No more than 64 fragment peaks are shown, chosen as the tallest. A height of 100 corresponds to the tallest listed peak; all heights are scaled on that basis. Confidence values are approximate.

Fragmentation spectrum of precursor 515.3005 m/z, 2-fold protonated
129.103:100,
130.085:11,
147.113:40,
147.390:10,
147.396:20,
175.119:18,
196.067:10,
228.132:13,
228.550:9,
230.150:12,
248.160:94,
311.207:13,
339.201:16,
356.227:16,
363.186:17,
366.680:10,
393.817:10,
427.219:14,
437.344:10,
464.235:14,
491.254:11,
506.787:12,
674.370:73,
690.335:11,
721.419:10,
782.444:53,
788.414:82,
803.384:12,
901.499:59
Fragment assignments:
y1 +K	147.113
y2 +T	248.160
y3 +N(+0.98)	363.186
y4 +T	464.235
y6 +PL	674.370
y7 +N	788.414
y8 +L	901.499
b3 +KLN	356.227
b7	782.444
y1-H2O	129.103
y1-NH3	130.085
y2-H2O	230.150
b3-NH3	339.201
precursor-NH3^2	506.787
internal-LN	228.132
internal-PLTN(+0.98)	427.219
Possible peptides:
#1 KLNPLTN(+0.98)TK (confidence 0.99)
PTMs: deamidation on N7 | Monoisotopic mass: 1028.5866 Da | Error: -0.2 ppm | Bonds covered: 7 of 8 | Species: Trichoplusia ni | Neutral mass: 1028.586 Da

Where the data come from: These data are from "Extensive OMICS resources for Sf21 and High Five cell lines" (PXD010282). The study's record names Spodoptera frugiperda and Trichoplusia ni. Sample conditions: strain: High Five; material: cells; extract: tryptic peptides, high pH reversed-phase prefractionated; method: MaxQuant Andromeda peak list, HCD FTMS. The proteins were cleaved with trypsin. Processing: isotope clusters collapsed and converted to charge 1; other peaks left as measured.